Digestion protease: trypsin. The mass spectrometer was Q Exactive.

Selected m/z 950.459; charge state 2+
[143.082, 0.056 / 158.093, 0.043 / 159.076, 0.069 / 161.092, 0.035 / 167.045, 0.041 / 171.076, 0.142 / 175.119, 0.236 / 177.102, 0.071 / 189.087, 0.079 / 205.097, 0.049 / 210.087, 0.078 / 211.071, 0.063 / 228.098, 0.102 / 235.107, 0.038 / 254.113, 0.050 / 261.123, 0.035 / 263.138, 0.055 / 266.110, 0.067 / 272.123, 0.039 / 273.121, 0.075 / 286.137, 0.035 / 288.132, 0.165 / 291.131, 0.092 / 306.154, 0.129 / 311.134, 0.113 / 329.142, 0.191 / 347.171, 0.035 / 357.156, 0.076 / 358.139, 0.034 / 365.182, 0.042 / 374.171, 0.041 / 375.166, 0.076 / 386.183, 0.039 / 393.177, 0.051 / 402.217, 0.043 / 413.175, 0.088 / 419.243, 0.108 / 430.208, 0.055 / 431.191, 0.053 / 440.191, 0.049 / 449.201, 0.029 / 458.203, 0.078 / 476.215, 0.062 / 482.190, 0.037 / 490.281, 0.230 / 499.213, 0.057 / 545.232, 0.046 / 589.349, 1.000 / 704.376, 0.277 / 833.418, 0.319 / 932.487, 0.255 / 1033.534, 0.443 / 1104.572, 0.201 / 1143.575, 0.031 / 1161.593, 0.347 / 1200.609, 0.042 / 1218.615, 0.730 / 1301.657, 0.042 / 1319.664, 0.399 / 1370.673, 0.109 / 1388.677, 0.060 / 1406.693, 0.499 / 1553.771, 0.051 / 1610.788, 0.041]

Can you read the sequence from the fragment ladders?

A precursor at m/z 950.459 with charge 2+ means a neutral mass of 1898.903 Da.

y series, C-terminal end first, starting from the mass of water plus a proton (19.018):
y1 175.119: +156.101 = R
y3 419.243: +244.124 = perhaps F + P, or L/I + M (order unknown)
y4 490.281: +71.038 = A
y5 589.349: +99.068 = V
y6 704.376: +115.027 = D
y7 833.418: +129.042 = E
y8 932.487: +99.069 = V
y9 1033.534: +101.047 = T
y10 1104.572: +71.038 = A
y11 1161.593: +57.021 = G
y12 1218.615: +57.022 = G
y13 1319.664: +101.049 = T
y14 1406.693: +87.029 = S
y15 1553.771: +147.078 = F
y16 1610.788: +57.017 = G
How far from the last y ion to MH+? 289.12 = a stretch of undetermined residues

These singly charged ions give only part of the sequence: [289.12 Da]GFSTGGATVEDVA[244.124 Da]R.

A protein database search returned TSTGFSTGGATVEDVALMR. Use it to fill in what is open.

289.12 Da is TST, whose residues add up to 289.127.
244.124 Da is LM, whose residues add up to 244.125.
Calculated mass 1898.904 Da; observed 1898.903 Da.

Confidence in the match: 0.99
Fragment ions: 158.093 (y1-17); 159.076 (TG internal); 161.092 (a2); 171.076 (b2-18); 175.119 (y1); 177.102 (GF-28 internal); 189.087 (b2); 205.097 (GF internal); 235.107 (FS internal); 272.123 (b3-18); 329.142 (b4-18); 393.177 (STGF internal); 402.217 (y3-17); 419.243 (y3); 476.215 (b5-18); 490.281 (y4); 589.349 (y5); 704.376 (y6); 833.418 (y7); 932.487 (y8); 1033.534 (y9); 1104.572 (y10); 1143.575 (y11-18); 1161.593 (y11); 1200.609 (y12-18); 1218.615 (y12); 1301.657 (y13-18); 1319.664 (y13); 1388.677 (y14-18); 1406.693 (y14); 1553.771 (y15); 1610.788 (y16)